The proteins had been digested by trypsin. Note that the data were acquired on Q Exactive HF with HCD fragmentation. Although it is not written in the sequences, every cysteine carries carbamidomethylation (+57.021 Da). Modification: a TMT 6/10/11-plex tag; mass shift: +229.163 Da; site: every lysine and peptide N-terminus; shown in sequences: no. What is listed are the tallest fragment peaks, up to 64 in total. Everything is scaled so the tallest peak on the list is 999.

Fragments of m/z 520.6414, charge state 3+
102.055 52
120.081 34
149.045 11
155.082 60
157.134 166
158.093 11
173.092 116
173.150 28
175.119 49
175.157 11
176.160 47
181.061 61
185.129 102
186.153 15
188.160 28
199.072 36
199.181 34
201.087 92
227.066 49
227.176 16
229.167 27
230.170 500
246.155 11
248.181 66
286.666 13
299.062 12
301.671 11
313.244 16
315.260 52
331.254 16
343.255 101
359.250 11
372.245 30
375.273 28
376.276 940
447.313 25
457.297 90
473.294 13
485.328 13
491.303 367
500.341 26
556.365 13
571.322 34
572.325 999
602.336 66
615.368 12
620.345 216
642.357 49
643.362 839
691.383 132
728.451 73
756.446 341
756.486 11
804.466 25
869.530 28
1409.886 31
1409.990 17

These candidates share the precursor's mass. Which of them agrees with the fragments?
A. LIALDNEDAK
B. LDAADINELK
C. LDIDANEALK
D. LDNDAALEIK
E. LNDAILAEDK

Answer: E, LNDAILAEDK. Per candidate, the matched b and y ions number 5 for A, 2 for B, 2 for C, 3 for D and 12 for E.

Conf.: confident, 99%
Labelled peaks: {"y1": 376.28, "y2": 491.30, "y2(2+)": 246.16, "y3": 620.35, "y4": 691.38, "y5": 804.47, "b1": 343.26, "b2": 457.30, "b3": 572.33, "b4": 643.36, "b5": 756.45, "b6": 869.53, "y1-NH3": 359.25, "y2-H2O": 473.29, "y3-H2O": 602.34, "y3-H2O(2+)": 301.67, "a1": 315.26, "a4": 615.37, "a5": 728.45, "internal AI-CO": 157.13, "internal AE-CO": 173.09, "internal AI": 185.13, "internal IL-CO": 199.18, "internal AE": 201.09, "internal IL": 227.18, "imm E": 102.06, "intact tag": 230.17}